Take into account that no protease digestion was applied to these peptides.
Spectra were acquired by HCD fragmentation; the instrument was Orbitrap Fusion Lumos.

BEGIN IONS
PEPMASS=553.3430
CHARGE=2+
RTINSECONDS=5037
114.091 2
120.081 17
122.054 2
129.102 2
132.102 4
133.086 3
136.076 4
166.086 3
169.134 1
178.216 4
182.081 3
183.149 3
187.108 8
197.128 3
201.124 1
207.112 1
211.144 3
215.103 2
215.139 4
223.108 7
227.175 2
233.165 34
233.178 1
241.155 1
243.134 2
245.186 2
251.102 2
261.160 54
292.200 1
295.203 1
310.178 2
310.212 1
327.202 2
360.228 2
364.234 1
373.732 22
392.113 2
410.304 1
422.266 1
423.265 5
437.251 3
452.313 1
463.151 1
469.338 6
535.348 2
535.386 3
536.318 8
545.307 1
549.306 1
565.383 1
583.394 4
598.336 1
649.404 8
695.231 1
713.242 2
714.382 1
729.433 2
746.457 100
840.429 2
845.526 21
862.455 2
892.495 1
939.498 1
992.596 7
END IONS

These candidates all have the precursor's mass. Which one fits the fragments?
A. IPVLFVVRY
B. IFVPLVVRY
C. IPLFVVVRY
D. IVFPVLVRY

B: IFVPLVVRY. Matched b and y ion counts: 6 for A, 11 for B, 5 for C and 7 for D.

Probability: 0.99
What each peak is: 120.081 [immonium F]; 136.076 [immonium Y]; 169.134 [int(VP-CO)]; 182.081 [y1]; 183.149 [int(PL-CO)]; 197.128 [int(VP)]; 211.144 [int(PL)]; 233.165 [a2]; 261.160 [b2]; 310.212 [int(VPL)]; 360.228 [b3]; 373.732 [y6 2+]; 423.265 [y7 2+]; 437.251 [y3]; 536.318 [y4]; 565.383 [int(PLVVR)]; 649.404 [y5]; 729.433 [y6-NH3]; 746.457 [y6]; 845.526 [y7]; 992.596 [y8]